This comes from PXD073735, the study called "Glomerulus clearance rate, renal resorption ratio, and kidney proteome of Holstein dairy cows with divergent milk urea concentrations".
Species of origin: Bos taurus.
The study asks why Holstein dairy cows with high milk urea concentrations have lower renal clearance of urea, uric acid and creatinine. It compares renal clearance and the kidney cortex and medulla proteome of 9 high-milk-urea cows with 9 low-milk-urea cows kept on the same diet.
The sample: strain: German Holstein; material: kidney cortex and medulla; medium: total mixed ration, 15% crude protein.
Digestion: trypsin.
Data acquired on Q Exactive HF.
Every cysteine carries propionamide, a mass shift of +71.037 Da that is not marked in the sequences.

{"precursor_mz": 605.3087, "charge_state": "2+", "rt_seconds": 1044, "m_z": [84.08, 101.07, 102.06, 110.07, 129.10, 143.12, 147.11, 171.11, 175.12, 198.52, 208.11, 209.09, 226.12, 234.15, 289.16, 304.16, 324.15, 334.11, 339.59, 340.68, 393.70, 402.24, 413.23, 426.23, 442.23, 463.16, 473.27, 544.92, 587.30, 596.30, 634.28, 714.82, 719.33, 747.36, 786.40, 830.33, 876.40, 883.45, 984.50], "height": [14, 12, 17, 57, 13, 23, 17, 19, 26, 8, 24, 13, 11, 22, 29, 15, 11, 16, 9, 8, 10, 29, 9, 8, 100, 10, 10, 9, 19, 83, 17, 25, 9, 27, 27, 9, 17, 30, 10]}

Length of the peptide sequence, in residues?
12 residues in total.

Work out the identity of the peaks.
mz,ion
147.11,y1
234.15,y2
402.24,y4
473.27,y5
786.40,y8
393.70,y8(2+)
883.45,y9
442.23,y9(2+)
984.50,y10
226.12,b2
129.10,y1-18
208.11,b2-18
209.09,b2-17
101.07,a1
596.30,prec-18(2+)
84.08,immonium K-17
102.06,immonium E

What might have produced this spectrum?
{"QPTPPSEAPASK": 0.99}

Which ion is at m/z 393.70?
The ion at m/z 393.70 is y8(2+), corresponding to the last 8 residues (PSEAPASK), charge 2+.